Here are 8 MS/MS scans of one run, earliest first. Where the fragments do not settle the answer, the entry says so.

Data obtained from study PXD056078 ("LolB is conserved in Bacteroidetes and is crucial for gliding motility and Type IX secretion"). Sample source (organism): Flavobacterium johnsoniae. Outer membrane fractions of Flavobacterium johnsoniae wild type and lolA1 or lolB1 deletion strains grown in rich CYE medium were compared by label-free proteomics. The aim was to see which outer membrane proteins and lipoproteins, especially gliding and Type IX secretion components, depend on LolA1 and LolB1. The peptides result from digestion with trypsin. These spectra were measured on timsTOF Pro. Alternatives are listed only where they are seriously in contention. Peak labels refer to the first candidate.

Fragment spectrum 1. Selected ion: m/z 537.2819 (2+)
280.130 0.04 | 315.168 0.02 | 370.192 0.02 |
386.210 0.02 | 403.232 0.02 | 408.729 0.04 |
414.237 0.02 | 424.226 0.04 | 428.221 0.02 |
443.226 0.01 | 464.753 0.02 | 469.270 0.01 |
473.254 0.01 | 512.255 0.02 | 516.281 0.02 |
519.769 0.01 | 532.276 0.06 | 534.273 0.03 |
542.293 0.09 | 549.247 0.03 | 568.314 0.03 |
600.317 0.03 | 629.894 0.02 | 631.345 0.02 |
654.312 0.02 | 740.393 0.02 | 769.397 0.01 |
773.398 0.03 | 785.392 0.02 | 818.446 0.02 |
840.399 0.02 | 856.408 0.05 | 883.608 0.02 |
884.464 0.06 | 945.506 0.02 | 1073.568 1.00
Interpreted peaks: 1073.568 (prec); 542.293 (b5); 532.276 (y5); 856.408 (b8); 408.729 (y7²⁺); 785.392 (b7); 631.345 (y6); 403.232 (y4); 945.506 (y8); 386.210 (y4-NH3); 654.312 (b6-NH3); 473.254 (y8²⁺); 443.226 (b4)
Assignment: GAEK(cam)VENAAK
Assignment confidence: 0.75
Competing matches: -
Precursor neutral mass: 1072.549 Da

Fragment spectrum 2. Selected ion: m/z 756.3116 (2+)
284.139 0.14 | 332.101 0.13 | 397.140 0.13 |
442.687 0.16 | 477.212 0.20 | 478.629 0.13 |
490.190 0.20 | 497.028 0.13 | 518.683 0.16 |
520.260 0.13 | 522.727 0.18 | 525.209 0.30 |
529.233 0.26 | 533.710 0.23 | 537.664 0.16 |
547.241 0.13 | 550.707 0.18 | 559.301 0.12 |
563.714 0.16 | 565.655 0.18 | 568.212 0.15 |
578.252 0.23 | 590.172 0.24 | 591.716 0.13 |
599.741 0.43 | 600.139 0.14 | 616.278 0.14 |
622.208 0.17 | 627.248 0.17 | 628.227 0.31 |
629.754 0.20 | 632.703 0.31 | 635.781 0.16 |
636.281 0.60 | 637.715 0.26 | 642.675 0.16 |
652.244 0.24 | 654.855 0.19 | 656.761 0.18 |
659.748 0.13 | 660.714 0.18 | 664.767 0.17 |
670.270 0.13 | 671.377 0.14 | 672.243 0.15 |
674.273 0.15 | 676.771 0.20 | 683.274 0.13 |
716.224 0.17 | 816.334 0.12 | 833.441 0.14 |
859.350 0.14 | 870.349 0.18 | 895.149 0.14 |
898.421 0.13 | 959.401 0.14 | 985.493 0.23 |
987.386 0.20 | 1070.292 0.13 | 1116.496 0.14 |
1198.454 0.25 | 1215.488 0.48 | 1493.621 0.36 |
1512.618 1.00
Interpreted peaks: 1215.488 (b12); 599.741 (b12-NH3²⁺); 525.209 (y6); 529.233 (b4); 1198.454 (b12-NH3); 664.767 (b13-H2O²⁺); 859.350 (b7); 683.274 (y13-H2O²⁺)
Assignment: QREDNTN(deam)QGGGGMF
Assignment confidence: 0.40
Competing matches: QREDN(deam)TNQGGGGMF (confidence 0.25)
Precursor neutral mass: 1510.609 Da

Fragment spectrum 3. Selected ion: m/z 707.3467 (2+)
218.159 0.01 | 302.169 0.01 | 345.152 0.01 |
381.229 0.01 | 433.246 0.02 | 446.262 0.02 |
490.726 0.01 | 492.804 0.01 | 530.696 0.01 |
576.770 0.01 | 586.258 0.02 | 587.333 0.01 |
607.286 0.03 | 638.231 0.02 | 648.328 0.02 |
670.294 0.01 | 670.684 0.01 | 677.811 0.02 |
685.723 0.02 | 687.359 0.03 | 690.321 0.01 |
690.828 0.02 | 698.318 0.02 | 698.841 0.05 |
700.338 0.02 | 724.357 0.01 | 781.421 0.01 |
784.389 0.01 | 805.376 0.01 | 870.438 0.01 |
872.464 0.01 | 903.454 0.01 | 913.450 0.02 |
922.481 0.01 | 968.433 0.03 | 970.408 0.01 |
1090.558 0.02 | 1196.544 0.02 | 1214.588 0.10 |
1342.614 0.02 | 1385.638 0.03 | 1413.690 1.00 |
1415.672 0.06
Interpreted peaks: 1413.690 (prec); 698.841 (prec-NH3²⁺); 607.286 (y11²⁺); 968.433 (b9); 1196.544 (b11); 446.262 (y4); 302.169 (b3); 670.294 (y6)
Assignment: SITNQSLSDLDAK, carrying a sodium ion in place of a proton (+21.982 Da) at an undetermined site
Assignment confidence: 0.40
Competing matches: -
Precursor neutral mass: 1412.679 Da

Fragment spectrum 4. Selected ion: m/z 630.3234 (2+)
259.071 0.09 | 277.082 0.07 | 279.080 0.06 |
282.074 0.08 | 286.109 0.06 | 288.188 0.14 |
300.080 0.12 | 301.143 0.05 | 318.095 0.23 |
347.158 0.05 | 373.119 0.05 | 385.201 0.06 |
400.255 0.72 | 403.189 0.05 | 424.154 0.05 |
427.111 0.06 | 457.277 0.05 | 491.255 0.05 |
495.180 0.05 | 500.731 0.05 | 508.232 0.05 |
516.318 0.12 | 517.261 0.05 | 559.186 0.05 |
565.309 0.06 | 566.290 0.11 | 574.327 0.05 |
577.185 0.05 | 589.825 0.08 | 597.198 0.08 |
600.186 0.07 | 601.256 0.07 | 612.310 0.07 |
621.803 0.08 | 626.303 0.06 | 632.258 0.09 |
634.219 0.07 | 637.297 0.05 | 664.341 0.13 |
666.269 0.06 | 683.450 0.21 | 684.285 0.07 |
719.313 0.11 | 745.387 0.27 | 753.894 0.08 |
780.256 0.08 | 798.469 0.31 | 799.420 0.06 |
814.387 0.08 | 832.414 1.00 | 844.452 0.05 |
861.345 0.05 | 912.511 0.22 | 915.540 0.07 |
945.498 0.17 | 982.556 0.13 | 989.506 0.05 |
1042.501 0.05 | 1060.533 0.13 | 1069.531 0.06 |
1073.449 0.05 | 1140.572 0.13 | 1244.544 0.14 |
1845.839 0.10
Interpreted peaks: 400.255 (y4); 798.469 (y8); 912.511 (y9); 683.450 (y7); 259.071 (b2-H2O); 621.803 (prec-NH3²⁺); 277.082 (b2); 634.219 (b6); 577.185 (b5); 559.186 (b5-H2O)
Assignment: EM(ox)ANN(deam)GLIPGVK
Assignment confidence: 0.99
Competing matches: -
Calculated monoisotopic mass: 1258.6227 Da
Precursor neutral mass: 1258.632 Da

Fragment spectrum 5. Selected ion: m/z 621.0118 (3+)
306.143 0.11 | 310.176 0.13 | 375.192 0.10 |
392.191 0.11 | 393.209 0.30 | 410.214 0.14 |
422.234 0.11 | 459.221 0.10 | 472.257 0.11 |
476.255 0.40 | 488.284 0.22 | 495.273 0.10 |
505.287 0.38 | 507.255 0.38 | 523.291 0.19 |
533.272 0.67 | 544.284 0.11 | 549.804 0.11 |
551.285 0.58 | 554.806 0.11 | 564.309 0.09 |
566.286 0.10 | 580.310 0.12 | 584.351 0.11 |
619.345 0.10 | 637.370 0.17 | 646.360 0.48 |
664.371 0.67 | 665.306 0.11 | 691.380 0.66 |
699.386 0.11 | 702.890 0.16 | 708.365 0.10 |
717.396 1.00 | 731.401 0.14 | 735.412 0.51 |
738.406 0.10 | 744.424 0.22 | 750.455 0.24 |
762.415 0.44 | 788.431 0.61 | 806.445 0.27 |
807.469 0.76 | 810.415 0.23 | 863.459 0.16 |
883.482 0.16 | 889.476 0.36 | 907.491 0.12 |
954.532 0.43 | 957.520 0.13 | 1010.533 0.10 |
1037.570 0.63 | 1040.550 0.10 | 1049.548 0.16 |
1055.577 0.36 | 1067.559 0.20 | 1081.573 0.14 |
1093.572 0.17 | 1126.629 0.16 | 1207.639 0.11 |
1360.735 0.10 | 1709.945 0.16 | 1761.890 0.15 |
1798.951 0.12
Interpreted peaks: 717.396 (y7-H2O); 807.469 (b8); 533.272 (y5-H2O); 664.371 (y6); 1037.570 (b10-H2O); 788.431 (y8-H2O); 551.285 (y5); 735.412 (y7); 646.360 (y6-H2O); 954.532 (b9); 476.255 (y4-H2O); 1055.577 (b10); 889.476 (y9-H2O); 393.209 (y3); 806.445 (y8); 750.455 (b7); 523.291 (int(PNPTI)); 637.370 (b6); 1093.572 (y11-H2O); 702.890 (y14-H2O²⁺); 1126.629 (b11); 310.176 (y2); 580.310 (int(PNPTIG)); 907.491 (y9); 422.234 (b4-NH3); 554.806 (b11-H2O²⁺); 1207.639 (y12-NH3); 306.143 (int(GFT)); 619.345 (b6-H2O)
Assignment: VKPNPTIGFTAALGTT(-h2o)YK
Assignment confidence: 0.65
Competing matches: VKPNPTIGFTAALGT(-h2o)TYK (confidence 0.20)
Precursor neutral mass: 1860.014 Da

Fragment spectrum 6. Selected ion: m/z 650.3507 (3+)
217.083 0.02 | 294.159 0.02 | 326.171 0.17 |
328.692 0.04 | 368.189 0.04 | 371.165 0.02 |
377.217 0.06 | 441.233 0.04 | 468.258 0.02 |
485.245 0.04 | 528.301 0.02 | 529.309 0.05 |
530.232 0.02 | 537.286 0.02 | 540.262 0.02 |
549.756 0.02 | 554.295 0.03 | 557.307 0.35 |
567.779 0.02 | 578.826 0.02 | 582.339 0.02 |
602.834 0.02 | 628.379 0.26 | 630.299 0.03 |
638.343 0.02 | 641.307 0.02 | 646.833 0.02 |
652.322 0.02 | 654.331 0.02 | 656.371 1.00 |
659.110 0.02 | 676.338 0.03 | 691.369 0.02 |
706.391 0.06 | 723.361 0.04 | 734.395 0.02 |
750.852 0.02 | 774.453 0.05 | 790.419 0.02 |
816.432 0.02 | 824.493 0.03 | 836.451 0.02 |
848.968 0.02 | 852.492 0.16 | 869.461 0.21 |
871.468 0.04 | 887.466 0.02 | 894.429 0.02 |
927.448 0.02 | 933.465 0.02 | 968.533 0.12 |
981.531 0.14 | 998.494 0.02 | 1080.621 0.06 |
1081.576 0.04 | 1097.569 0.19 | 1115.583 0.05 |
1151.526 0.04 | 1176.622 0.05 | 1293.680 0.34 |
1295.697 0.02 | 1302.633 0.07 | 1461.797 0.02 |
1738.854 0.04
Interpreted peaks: 656.371 (b6); 557.307 (b5); 1293.680 (y11); 628.379 (a6); 869.461 (y7); 1097.569 (y9); 326.171 (int(PVE)); 852.492 (b8); 981.531 (b9); 968.533 (y8); 706.391 (y6); 377.217 (b7²⁺); 1080.621 (b10); 529.309 (a5); 328.692 (b6²⁺); 468.258 (b4-H2O); 638.343 (y11-H2O²⁺); 217.083 (int(ES))
Assignment: RLESAVPVEVYS(-h2o)PVFFK
Assignment confidence: 0.35
Competing matches: -
Precursor neutral mass: 1948.030 Da

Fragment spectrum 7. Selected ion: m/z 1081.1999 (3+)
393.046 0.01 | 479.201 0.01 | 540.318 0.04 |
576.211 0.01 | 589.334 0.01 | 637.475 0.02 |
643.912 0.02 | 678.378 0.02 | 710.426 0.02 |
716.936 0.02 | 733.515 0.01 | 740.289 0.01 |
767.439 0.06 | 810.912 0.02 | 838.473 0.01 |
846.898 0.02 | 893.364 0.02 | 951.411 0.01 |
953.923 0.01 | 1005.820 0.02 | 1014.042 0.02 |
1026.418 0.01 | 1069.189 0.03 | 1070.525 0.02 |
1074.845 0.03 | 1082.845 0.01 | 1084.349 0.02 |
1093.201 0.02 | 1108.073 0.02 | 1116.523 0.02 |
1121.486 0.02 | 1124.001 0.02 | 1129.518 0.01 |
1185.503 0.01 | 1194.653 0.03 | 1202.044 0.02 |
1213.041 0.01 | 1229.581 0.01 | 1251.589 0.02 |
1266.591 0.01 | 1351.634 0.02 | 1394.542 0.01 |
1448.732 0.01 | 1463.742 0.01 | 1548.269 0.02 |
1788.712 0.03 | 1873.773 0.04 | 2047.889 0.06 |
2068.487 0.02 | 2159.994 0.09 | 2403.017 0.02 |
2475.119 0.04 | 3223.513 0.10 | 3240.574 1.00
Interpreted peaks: 767.439 (y7); 2047.889 (b18); 540.318 (y4); 1074.845 (prec-H2O³⁺); 1202.044 (b21²⁺); 1108.073 (y20²⁺); 710.426 (y6); 1014.042 (y18²⁺); 838.473 (y8); 1026.418 (b9); 576.211 (b5-NH3); 1129.518 (b20-NH3²⁺); 740.289 (b6)
Assignment: NNSNYFGTQTSDKENSFILNQAGAVFVFK selected as M+1
Assignment confidence: 0.85
Competing matches: -
Calculated monoisotopic mass: 3239.5524 Da
Precursor neutral mass: 3240.578 Da (M+1 peak)

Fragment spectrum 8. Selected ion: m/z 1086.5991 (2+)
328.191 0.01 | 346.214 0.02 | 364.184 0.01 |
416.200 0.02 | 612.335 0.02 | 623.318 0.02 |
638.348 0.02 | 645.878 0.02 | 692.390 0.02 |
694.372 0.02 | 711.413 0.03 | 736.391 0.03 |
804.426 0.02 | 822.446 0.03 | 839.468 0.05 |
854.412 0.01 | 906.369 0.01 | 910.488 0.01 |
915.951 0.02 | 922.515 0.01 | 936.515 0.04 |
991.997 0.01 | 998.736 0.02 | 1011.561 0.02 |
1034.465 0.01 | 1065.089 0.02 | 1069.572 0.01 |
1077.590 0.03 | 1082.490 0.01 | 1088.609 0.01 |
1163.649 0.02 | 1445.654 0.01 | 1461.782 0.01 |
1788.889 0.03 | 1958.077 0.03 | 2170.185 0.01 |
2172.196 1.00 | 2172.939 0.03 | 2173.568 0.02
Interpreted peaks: 2172.196 (prec); 839.468 (b8); 936.515 (y8); 1958.077 (y18); 1077.590 (prec-H2O²⁺); 711.413 (b7); 736.391 (y6); 822.446 (b8-NH3); 612.335 (b6); 1163.649 (y10); 694.372 (b7-NH3); 623.318 (y5); 922.515 (y17²⁺); 1461.782 (y13)
Assignment: ITNSPVVQGINISLLNTNFK
Assignment confidence: 0.90
Competing matches: -
Calculated monoisotopic mass: 2171.1950 Da
Precursor neutral mass: 2171.184 Da